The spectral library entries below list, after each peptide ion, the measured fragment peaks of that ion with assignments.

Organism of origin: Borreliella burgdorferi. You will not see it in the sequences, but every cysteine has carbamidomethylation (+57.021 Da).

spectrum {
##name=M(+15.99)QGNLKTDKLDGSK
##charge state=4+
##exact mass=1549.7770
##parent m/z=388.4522
# m/e  Abundance  assignment
101.0710  6  Imm-Q
102.0550  7
106.0322  17
110.0713  17
112.0869  5
115.0866  5
120.0809  6
129.1023  100  y1-18
130.0864  13  y1-17
136.0758  10
147.1129  22  y1
165.0692  5
175.1191  17
181.0975  8
195.1130  48
197.1287  5
201.1236  5
212.1396  26
215.1393  10
226.1186  6
228.0986  5
233.1400  13
240.1344  7
243.1342  9
251.1503  6
255.1457  19
261.1353  8
283.1043  6
291.1671  26  y3
301.6799  10
308.1977  5
324.1910  6  y6^2
325.2241  27
327.2040  6
332.6629  22
356.9315  5
366.6944  12
380.7098  52
383.1692  6  b4-64
402.2474  6
404.2516  6
406.1947  26  y4
426.2370  7
432.2288  15  y8^2
454.2677  5
456.2479  8
458.2727  13
462.9158  7
478.2784  15
479.2266  8
489.2470  5
496.2774  5  y9^2
505.2997  8
506.2736  26
517.2753  19
519.2789  16  y5
526.3092  5
527.2584  8
602.3527  28
621.3372  26
647.3740  6  y6
718.3912  18
762.4080  5  y7
863.4506  9  y8
}
Reliability: secure

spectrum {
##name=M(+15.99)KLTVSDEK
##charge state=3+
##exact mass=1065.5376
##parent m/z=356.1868
# m/e  Abundance  assignment
84.0447  18  Imm-E-18
84.0810  56  Imm-K-17
86.0603  5
86.0967  48  Imm-L/I
91.0576  6
101.0712  9
102.0552  13  Imm-E
110.0716  8
129.1025  100  y1-18
130.0865  29  y1-17
136.0760  14
147.1131  46  y1
157.0610  9
165.0694  5
173.1287  5
175.0715  9  int(SD-28)
175.1193  17
193.0974  6
195.1131  6  b3^2
199.6421  12
203.0666  24  int(SD)
204.6342  5
212.1397  15  b2-64
222.1239  5
227.1450  6
240.1347  23
240.1712  8
244.1660  8
245.0772  5  int(DE)
249.1765  9
252.1711  10
258.1452  78  y2-18
272.1706  6
276.1382  19  b2
276.1559  67  y2
285.0100  7
286.0102  14
287.0076  8
307.2133  8
325.2239  10  b3-64
332.1093  6  int(SDE)
338.1827  12
353.2191  9
371.2104  5  b3-18
371.2298  10
377.1864  8
379.2708  7
389.2224  22  b3
391.1829  24  y3
395.2043  27
408.2616  7
424.2925  6
426.2718  14  b4-64
460.2042  9  y4-18
464.2508  7
472.2596  28  b4-18
478.2150  94  y4
482.2362  24
490.2700  37  b4
533.2476  6
551.2585  6
569.2687  21
577.2831  11  y5
682.3514  8
}
Reliability: secure

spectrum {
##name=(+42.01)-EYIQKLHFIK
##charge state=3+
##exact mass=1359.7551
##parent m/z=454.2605
# m/e  Abundance  assignment
69.0714  2
72.0823  6
84.0459  6  Imm-E-18
84.0823  10  Imm-K-17
86.0980  100  Imm-L/I
101.0726  7  Imm-Q
102.0564  6  Imm-E
120.0823  17  Imm-F
129.1038  14  y1-18
130.0513  2
130.0878  7  y1-17
136.0773  5  Imm-Y
147.1144  15  y1
148.0621  2
157.1352  91
169.0630  1
173.1301  1
175.1212  3
185.1302  12
187.0735  3
215.1416  2
223.1098  5
230.1154  2
233.1672  3
243.1363  2
258.1476  1
260.1998  7  y2
261.1619  2
277.1209  3
284.1630  1
294.1841  9
298.1065  5
316.1172  10
334.1422  6
384.1803  2
399.1694  2
407.2683  6  y3
412.2236  2
435.1911  2
445.1772  3
463.1845  3
494.2996  2
593.3312  3
594.3423  2
595.3477  3
704.3641  2  b5
705.3856  2
706.3817  2
722.3815  5
723.3995  4
}
Reliability: secure